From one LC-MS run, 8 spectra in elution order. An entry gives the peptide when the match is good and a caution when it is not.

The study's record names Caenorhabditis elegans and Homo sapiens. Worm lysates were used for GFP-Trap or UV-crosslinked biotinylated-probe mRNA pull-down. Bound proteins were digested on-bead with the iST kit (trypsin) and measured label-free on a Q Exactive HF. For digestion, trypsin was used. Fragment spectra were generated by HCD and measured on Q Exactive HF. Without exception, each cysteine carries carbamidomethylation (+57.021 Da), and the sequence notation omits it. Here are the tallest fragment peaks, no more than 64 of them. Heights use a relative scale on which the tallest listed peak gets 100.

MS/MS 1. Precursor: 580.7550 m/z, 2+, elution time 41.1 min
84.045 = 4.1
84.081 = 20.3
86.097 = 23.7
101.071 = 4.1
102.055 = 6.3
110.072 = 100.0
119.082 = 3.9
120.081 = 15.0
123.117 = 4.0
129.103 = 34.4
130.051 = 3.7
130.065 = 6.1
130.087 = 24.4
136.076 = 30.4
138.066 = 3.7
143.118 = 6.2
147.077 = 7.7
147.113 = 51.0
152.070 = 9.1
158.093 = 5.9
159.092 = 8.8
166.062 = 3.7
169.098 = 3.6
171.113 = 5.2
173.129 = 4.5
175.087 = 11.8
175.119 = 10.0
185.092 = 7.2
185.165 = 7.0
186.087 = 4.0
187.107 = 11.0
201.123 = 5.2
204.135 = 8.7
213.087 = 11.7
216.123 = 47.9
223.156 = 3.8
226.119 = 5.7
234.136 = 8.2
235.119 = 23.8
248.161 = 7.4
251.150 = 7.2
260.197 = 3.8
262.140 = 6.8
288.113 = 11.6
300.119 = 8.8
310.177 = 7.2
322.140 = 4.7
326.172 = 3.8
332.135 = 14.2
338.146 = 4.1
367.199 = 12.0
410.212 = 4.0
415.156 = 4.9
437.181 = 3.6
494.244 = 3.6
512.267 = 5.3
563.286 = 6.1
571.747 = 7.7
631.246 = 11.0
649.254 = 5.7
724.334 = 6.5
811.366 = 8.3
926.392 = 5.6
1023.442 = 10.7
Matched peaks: 147.113 [y1+] | 310.177 [y2+] | 724.334 [y5+] | 811.366 [y6+] | 926.392 [y7+] | 1023.442 [y8+] | 235.119 [b2+] | 437.181 [b4+] | 649.254 [b6+] | 129.103 [y1-H2O+] | 130.087 [y1-NH3+] | 494.244 [y3-H2O+] | 332.135 [b3-H2O+] | 631.246 [b6-H2O+] | 571.747 [precursor-H2O++] | 185.092 [internal-SP] | 213.087 [internal-PD] | 300.119 [internal-PDS] | 84.081 [immonium K-NH3] | 110.072 [immonium H] | 136.076 [immonium Y] | 159.092 [immonium W]
Proposed sequence: HPDSPDW(ox)YK
Confidence: 0.75

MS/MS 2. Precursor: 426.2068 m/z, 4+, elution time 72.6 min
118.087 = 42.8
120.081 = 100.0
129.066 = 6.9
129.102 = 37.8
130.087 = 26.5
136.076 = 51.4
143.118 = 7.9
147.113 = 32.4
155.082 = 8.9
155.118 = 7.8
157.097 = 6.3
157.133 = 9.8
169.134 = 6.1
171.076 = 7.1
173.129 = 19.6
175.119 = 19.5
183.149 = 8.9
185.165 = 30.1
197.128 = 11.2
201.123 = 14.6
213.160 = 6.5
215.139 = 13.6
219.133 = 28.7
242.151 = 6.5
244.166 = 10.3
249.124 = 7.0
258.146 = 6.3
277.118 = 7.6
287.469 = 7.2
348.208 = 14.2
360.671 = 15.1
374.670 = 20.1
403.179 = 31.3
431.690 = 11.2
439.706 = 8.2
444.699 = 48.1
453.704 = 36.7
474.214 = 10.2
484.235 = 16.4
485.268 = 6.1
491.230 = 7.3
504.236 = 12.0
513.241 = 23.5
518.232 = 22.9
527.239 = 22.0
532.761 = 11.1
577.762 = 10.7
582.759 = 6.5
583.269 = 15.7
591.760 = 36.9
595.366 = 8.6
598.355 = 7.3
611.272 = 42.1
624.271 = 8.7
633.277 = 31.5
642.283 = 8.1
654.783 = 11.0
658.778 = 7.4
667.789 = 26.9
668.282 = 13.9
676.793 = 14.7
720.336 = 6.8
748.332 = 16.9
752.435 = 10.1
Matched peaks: no ion series assigned
Proposed sequence: none found

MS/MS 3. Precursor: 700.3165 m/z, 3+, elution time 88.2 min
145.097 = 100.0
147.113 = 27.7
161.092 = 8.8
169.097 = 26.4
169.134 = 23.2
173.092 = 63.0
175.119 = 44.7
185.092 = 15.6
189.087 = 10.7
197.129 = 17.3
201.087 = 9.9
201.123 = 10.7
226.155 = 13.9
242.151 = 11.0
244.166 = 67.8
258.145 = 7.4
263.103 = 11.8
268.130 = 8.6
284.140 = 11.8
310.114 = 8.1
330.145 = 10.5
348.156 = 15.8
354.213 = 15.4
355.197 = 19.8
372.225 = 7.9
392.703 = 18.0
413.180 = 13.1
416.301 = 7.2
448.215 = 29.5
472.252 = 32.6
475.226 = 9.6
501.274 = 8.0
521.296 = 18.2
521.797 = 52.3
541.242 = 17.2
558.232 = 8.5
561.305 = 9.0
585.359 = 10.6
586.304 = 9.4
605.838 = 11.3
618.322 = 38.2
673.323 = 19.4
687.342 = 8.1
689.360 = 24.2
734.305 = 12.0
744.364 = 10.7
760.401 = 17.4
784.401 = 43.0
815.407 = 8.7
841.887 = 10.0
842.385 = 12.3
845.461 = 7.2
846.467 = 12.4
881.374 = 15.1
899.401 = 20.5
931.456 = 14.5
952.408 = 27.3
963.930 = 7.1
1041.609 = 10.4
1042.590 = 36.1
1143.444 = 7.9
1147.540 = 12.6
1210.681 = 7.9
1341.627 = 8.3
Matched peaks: 147.113 [y1+] | 244.166 [y2+] | 372.225 [y3+] | 501.274 [y4+] | 687.342 [y5+] | 784.401 [y6+] | 392.703 [y6++] | 931.456 [y7+] | 1147.540 [y9+] | 1341.627 [y11+] | 841.887 [y14++] | 899.401 [y15++] | 963.930 [y16++] | 173.092 [b2+] | 952.408 [b9+] | 226.155 [y2-H2O+] | 354.213 [y3-H2O+] | 355.197 [y3-NH3+] | 145.097 [a2+] | 310.114 [internal-N(deam)GH] | 413.180 [internal-PWE] | 541.242 [internal-PWEQ] | 842.385 [y14++ 13C]
Proposed sequence: TAEN(deam)GHFGHSEFPWEQPK
Confidence: 0.95
Chemical formula: C95H127N25O30 | Matched intensity: 45% | Bonds covered: 12 of 17 | Protein match: Probable S-adenosylmethionine synthase 1 (sams-1, O17680) | Organism: Caenorhabditis elegans

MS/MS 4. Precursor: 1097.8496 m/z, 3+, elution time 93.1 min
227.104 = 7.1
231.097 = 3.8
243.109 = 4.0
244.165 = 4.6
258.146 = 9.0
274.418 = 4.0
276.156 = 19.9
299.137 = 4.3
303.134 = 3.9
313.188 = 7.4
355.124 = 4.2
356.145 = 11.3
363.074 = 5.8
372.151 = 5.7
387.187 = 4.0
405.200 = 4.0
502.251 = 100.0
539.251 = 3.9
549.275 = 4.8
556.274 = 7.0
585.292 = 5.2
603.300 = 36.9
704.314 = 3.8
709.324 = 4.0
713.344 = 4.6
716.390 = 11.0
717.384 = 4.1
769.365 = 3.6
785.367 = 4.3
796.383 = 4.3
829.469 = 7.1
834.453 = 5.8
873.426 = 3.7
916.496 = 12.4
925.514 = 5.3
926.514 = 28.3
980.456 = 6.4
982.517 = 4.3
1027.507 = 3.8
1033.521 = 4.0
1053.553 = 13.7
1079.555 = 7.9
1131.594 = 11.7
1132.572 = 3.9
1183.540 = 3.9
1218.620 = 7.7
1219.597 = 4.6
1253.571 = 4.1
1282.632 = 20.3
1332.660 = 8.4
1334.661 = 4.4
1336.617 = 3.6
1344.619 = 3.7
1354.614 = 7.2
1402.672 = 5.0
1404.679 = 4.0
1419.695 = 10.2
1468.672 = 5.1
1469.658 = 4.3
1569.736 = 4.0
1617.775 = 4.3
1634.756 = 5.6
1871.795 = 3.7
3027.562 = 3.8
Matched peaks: 276.156 [y2+] | 405.200 [y3+] | 502.251 [y4+] | 603.300 [y5+] | 716.390 [y6+] | 829.469 [y7+] | 916.496 [y8+] | 1131.594 [y10+] | 1218.620 [y11+] | 1332.660 [y12+] | 1419.695 [y13+] | 1634.756 [y15+] | 313.188 [b3+] | 556.274 [b5+] | 980.456 [b9+] | 1354.614 [b12+] | 1468.672 [b13+] | 1569.736 [b14+] | 785.367 [b14++] | 1344.619 [b25++] | 258.146 [y2-H2O+] | 387.187 [y3-H2O+] | 585.292 [y5-H2O+] | 1402.672 [y13-NH3+] | 1617.775 [y15-NH3+] | 539.251 [b5-NH3+] | 769.365 [b7-NH3+] | 1336.617 [b12-H2O+] | 1404.679 [b13-CH4SO+] | 227.104 [internal-PE] | 243.109 [internal-QN] | 303.134 [internal-NTS] | 356.145 [internal-PEE] | 372.151 [internal-QNE]
Proposed sequence: AIQNEMVGHM(ox)NLNTSSQSNSSQSLLTPEEK at M+1
Confidence: 0.85
Also possible: AIQNEM(ox)VGHMNLNTSSQSNSSQSLLTPEEK at M+1, 0.10
These differ only in where the modification sits.
Chemical formula: C133H220N40O53S2 | Matched intensity: 66% | Bonds covered: 18 of 29 | Protein match: RRM domain-containing protein (pabp-2, Q93233) | Organism: Caenorhabditis elegans

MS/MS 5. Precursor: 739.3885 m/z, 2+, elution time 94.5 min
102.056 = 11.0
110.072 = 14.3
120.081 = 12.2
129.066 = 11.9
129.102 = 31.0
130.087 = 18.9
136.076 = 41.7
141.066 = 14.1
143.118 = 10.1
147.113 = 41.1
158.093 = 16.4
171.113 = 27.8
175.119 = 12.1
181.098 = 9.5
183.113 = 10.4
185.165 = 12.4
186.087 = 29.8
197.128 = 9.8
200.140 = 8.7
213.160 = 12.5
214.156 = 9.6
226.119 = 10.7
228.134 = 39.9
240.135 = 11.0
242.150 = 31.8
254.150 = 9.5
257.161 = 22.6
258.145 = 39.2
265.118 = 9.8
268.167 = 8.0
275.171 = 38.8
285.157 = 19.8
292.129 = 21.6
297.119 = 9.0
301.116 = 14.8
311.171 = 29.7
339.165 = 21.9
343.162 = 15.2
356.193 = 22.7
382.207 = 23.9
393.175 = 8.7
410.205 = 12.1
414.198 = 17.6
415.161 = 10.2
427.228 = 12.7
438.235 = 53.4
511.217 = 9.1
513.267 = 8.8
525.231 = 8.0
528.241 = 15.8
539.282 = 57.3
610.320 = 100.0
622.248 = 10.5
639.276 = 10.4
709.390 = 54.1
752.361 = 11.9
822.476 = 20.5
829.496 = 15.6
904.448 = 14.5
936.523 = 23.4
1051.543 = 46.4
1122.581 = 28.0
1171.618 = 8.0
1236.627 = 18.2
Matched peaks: 147.113 [y1+] | 275.171 [y2+] | 438.235 [y3+] | 539.282 [y4+] | 610.320 [y5+] | 709.390 [y6+] | 822.476 [y7+] | 936.523 [y8+] | 1051.543 [y9+] | 1122.581 [y10+] | 1236.627 [y11+] | 129.066 [b2+] | 242.150 [b3+] | 356.193 [b4+] | 427.228 [b5+] | 129.102 [y1-H2O+] | 130.087 [y1-NH3+] | 257.161 [y2-H2O+] | 258.145 [y2-NH3+] | 339.165 [b4-NH3+] | 410.205 [b5-NH3+] | 525.231 [b6-NH3+] | 639.276 [b7-NH3+] | 752.361 [b8-NH3+] | 214.156 [a3+] | 143.118 [internal-GL-CO] | 158.093 [internal-NA-CO] | 171.113 [internal-GL] | 185.165 [internal-LV-CO] | 186.087 [internal-NA] | 200.140 [internal-LN-CO] | 213.160 [internal-LV] | 228.134 [internal-LN] | 265.118 [internal-TY] | 285.157 [internal-GLN] | 292.129 [internal-YQ] | 301.116 [internal-NAD] | 343.162 [internal-DNL] | 393.175 [internal-TYQ] | 414.198 [internal-LNAD] | 415.161 [internal-NADN] | 136.076 [immonium Y]
Proposed sequence: AGLNADNLVATYQK
Confidence: 0.99
Chemical formula: C64H104N18O22 | Matched intensity: 79% | Bonds covered: 12 of 13 | Protein match: Large ribosomal subunit protein uL18 (rpl-5, P49405) | Organism: Caenorhabditis elegans | Termini: one end was not made by the enzyme

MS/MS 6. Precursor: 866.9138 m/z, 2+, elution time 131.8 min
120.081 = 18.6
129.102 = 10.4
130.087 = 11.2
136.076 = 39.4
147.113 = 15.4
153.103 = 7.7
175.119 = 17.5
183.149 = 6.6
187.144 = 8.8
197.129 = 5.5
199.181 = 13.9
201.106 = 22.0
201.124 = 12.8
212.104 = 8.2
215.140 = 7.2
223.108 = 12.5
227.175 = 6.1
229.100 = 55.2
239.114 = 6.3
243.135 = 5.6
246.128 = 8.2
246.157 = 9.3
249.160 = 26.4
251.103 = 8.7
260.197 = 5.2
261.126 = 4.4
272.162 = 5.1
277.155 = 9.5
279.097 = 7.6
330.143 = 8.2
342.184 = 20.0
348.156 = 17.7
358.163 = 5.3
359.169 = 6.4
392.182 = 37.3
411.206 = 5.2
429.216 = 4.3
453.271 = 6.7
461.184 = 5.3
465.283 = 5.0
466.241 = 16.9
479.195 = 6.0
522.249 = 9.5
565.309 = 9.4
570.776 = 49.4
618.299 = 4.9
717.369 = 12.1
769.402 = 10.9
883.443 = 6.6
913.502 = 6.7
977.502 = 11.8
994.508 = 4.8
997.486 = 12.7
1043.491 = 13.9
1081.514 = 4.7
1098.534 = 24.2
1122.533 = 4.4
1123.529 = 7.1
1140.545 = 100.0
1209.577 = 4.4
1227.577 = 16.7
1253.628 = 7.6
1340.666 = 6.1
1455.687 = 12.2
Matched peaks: 175.119 [y1+] | 246.157 [y2+] | 618.299 [y5+] | 717.369 [y6+] | 1043.491 [y9+] | 522.249 [y9++] | 1140.545 [y10+] | 570.776 [y10++] | 1253.628 [y11+] | 251.103 [b2+] | 348.156 [b3+] | 479.195 [b4+] | 1122.533 [y10-H2O+] | 330.143 [b3-H2O+] | 461.184 [b4-H2O+] | 223.108 [a2+] | 342.184 [internal-PML] | 136.076 [immonium Y] | 1123.529 [y10-H2O+ 13C]
Proposed sequence: SYPMLPPNDVWGEAR at M+1
Confidence: 0.99
Chemical formula: C78H114N20O23S | Matched intensity: 41% | Bonds covered: 9 of 14 | Protein match: Probable N-acetylgalactosaminyltransferase 7 (gly-7, O61397) | Organism: Caenorhabditis elegans

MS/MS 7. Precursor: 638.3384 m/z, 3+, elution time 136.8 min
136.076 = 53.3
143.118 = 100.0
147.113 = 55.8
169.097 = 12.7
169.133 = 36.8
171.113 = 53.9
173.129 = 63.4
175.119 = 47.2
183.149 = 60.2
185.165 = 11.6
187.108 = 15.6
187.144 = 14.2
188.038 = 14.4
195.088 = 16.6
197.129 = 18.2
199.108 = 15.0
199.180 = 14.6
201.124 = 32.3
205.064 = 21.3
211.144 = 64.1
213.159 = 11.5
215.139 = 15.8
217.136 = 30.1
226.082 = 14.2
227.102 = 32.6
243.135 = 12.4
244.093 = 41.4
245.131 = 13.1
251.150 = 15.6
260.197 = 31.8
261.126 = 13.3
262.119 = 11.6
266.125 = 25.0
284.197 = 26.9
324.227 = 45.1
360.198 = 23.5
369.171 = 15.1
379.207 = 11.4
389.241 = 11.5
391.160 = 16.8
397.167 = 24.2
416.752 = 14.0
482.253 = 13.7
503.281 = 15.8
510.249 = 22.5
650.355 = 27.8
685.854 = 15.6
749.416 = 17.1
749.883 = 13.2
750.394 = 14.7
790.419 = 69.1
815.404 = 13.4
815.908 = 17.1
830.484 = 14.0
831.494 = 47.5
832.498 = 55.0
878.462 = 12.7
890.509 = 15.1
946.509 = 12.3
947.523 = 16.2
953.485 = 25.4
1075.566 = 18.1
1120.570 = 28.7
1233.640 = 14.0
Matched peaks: 147.113 [y1+] | 260.197 [y2+] | 389.241 [y3+] | 503.281 [y4+] | 650.355 [y5+] | 749.416 [y6+] | 878.462 [y7+] | 1120.570 [y9+] | 1233.640 [y10+] | 685.854 [y11++] | 749.883 [y13++] | 815.404 [y14++] | 171.113 [b2+] | 284.197 [b3+] | 143.118 [a2+] | 266.125 [internal-AGH] | 379.207 [internal-AGHL] | 391.160 [internal-FNE] | 397.167 [internal-MAGH] | 815.908 [y14++ 13C]
Proposed sequence: GLIMAGHLNQEVFNELK
Confidence: 0.99
Chemical formula: C85H137N23O25S | Matched intensity: 32% | Bonds covered: 13 of 16 | Protein match: 26S proteasome non-ATPase regulatory subunit 1 (rpn-2, Q18115) | Organism: Caenorhabditis elegans | Termini: one end was not made by the enzyme

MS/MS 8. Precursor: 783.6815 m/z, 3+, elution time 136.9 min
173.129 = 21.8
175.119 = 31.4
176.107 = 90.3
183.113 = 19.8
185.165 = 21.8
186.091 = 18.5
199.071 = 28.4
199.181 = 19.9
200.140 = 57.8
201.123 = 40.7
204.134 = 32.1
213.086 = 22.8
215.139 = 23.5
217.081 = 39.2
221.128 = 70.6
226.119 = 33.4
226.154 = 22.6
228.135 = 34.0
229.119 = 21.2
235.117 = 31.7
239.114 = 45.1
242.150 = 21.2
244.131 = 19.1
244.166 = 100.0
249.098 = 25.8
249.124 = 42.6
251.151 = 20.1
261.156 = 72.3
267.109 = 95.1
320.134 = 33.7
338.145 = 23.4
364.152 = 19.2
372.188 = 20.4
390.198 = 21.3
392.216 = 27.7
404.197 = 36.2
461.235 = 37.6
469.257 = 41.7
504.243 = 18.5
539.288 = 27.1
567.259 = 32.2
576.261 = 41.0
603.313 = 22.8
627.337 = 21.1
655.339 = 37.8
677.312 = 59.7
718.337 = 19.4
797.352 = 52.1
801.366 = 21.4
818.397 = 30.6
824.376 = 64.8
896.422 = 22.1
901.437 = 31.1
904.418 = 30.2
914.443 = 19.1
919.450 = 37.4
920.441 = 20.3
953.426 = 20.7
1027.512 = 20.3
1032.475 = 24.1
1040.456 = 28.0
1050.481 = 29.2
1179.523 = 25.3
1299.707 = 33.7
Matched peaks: 261.156 [y2+] | 390.198 [y3+] | 461.235 [y4+] | 576.261 [y5+] | 677.312 [y6+] | 824.376 [y7+] | 953.426 [y8+] | 1040.456 [y9+] | 469.257 [b4+] | 655.339 [b5+] | 818.397 [b6+] | 919.450 [b7+] | 1050.481 [b8+] | 1179.523 [b9+] | 244.131 [y2-NH3+] | 372.188 [y3-H2O+] | 901.437 [b7-H2O+] | 1032.475 [b8-H2O+] | 627.337 [a5+] | 364.152 [internal-SEF]
Proposed sequence: AFLHWYTMEESEFTDAENK at M+1
Confidence: 0.99
Chemical formula: C106H146N24O35S | Matched intensity: 31% | Bonds covered: 14 of 18 | Protein match: Tubulin beta chain (tbb-6, G5EF01) | Organism: Caenorhabditis elegans